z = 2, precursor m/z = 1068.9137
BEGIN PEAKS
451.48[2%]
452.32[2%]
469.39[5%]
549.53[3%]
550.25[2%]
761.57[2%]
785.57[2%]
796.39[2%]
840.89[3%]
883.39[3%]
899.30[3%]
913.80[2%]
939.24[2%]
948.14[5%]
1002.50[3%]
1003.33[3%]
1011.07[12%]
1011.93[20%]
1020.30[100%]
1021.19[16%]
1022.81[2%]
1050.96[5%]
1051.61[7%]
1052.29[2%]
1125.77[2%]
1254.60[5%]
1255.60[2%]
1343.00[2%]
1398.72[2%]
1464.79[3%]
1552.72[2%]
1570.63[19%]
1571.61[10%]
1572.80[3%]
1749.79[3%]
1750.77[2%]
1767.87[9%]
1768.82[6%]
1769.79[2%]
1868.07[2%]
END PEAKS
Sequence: unidentified
Measured neutral mass: 2135.813 Da

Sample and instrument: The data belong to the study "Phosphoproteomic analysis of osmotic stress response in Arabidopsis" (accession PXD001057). The analysed material came from Arabidopsis thaliana. Experimental condition: strain: Columbia-0; genotype: wild type; time: 10 d growth, 5 min treatment; medium: modified Murashige and Skoog liquid medium with 1% sucrose; extract: soluble fraction, phosphopeptides enriched by TiO2; fraction: SCX fraction 5. Data were collected on LTQ Orbitrap. Fragment masses are of low resolution, good to about 0.5 m/z.